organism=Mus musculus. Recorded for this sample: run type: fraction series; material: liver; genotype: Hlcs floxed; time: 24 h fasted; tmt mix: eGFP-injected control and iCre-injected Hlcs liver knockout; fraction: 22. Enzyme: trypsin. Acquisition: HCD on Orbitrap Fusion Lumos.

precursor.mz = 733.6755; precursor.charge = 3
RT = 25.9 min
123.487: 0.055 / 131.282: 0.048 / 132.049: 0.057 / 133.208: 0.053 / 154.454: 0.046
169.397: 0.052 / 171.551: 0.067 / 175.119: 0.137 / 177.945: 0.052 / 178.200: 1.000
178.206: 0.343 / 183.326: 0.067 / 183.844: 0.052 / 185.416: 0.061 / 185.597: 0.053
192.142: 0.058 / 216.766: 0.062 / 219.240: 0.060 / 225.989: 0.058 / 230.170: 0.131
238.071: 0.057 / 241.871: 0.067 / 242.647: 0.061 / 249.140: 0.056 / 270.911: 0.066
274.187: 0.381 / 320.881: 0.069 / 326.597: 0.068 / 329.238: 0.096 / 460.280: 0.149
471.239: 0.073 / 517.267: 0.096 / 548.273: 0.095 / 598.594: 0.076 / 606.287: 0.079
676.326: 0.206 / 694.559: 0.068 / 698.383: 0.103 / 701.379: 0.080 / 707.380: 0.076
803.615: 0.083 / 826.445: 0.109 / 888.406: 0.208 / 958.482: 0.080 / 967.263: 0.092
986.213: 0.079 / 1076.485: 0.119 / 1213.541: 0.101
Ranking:
- (tmt)-VMHTQC(cam)HSTPDSAEDVR [99%]
Monoisotopic mass: 2198.0047 Da
Precursor mass error: -0.0 ppm
Share of listed intensity explained: 32%
Cleavages seen: 10 of 16
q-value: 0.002
Residues the ladder does not order: H3-T4, S8-T9, P10-D11, S12-D15
Peak assignments: 175.119 = y1; 230.170 = tag ion; 274.187 = y2; 329.238 = b1; 460.280 = b2; 676.326 = y6; 698.383 = b4; 826.445 = b5; 888.406 = y8; 1076.485 = y10; 1213.541 = y11